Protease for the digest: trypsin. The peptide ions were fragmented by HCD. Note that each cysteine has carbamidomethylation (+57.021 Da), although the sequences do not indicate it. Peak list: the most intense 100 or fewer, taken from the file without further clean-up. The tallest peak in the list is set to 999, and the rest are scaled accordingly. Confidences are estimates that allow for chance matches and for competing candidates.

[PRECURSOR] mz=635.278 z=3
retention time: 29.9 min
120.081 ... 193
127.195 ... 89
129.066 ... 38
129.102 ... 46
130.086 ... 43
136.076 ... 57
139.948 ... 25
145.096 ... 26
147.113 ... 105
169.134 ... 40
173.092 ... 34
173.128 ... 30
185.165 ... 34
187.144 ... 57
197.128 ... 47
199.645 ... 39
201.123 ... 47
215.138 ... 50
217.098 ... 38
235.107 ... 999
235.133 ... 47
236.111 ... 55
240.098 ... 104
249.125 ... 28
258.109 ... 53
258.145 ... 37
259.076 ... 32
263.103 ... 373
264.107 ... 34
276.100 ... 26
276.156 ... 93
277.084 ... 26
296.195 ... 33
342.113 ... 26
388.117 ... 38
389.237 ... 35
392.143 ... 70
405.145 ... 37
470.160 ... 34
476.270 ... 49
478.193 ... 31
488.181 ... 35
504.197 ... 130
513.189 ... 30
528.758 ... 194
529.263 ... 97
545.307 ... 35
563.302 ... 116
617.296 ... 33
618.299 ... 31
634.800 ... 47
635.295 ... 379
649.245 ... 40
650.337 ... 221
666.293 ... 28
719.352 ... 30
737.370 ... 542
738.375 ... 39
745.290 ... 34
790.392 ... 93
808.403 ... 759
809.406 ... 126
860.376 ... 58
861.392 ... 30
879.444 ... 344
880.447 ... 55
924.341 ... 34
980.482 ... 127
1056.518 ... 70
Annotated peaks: 120.081 = imm. F, 129.102 = y1-H2O, 130.086 = y1-NH3, 145.096 = int. TA-CO, 147.113 = y1, 173.092 = int. TA, 173.128 = int. SL-CO, 201.123 = int. SL, 235.107 = a2, 236.111 = a2 isotope, 240.098 = int. EQ-H2O, 258.109 = int. EQ, 258.145 = y2-H2O, 259.076 = int. EM(+15.99)-H2O, 263.103 = b2, 264.107 = b2 isotope, 276.100 = int. M(+15.99)Q, 276.156 = y2, 277.084 = int. EM(+15.99), 389.237 = y3, 392.143 = b3, 405.145 = int. QEM(+15.99), 476.270 = y4, 563.302 = y5, 649.245 = b5, 650.337 = y6, 719.352 = y7-H2O, 737.370 = y7, 738.375 = y7 isotope, 790.392 = y8-H2O, 808.403 = y8, 809.406 = y8 isotope, 879.444 = y9, 880.447 = y9 isotope, 924.341 = b7, 980.482 = y10
Assignment: DFEQEM(+15.99)QTAASSSSLEK
Chance of being right: 99%
Runners-up: none close
Modified residues: oxidation on M6
Formula: C77H122N20O34S
Calculated monoisotopic mass: 1902.8153 Da
Explained intensity: 72%
Bond coverage: 13 of 16